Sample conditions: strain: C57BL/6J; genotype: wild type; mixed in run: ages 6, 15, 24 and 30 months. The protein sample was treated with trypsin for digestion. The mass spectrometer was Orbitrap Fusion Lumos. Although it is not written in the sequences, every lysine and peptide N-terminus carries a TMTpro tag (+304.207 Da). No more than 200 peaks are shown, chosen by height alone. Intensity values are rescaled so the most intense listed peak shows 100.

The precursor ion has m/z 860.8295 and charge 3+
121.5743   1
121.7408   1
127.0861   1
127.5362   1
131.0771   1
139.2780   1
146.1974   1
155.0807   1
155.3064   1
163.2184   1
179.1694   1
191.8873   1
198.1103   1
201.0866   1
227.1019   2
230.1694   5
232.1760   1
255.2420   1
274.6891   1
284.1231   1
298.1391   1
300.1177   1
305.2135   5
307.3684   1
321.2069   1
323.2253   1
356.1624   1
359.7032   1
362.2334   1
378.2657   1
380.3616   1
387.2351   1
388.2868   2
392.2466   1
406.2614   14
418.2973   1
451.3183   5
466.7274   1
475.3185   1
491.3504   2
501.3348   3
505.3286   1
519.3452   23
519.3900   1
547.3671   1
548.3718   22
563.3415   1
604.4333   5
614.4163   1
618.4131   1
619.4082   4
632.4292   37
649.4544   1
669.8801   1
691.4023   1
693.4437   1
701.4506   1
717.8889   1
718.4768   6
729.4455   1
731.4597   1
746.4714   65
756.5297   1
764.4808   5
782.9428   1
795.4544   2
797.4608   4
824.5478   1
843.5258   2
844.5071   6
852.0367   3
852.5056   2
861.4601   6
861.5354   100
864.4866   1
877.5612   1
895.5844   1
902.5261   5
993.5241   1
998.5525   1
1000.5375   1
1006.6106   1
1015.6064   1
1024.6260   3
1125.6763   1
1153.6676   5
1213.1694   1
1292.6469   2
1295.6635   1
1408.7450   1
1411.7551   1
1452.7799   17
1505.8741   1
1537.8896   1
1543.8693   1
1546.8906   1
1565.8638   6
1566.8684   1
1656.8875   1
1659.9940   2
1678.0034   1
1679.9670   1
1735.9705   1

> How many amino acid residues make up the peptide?
16 amino acid residues.

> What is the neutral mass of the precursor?
2579.467 Da = 3 × (m/z − 1.00728).

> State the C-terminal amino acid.
Lysine (K)

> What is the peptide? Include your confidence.
SKAEEPSDLIGPEAPK (confident)

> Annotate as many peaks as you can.
274.6891 -> y(2)²⁺, 284.1231 -> int(GPE), 298.1391 -> int(PEA), 300.1177 -> int(PSD), 305.2135 -> tag ion, 392.2466 -> b(1), 451.3183 -> y(1), 548.3718 -> y(2), 619.4082 -> y(3), 717.8889 -> b(8)-H2O²⁺, 824.5478 -> b(2), 895.5844 -> b(3), 902.5261 -> y(6), 1006.6106 -> b(4)-H2O, 1015.6064 -> y(7), 1024.6260 -> b(4), 1125.6763 -> a(5), 1153.6676 -> b(5), 1452.7799 -> b(8), 1565.8638 -> b(9), 1566.8684 -> b(9) M+1, 1735.9705 -> b(11)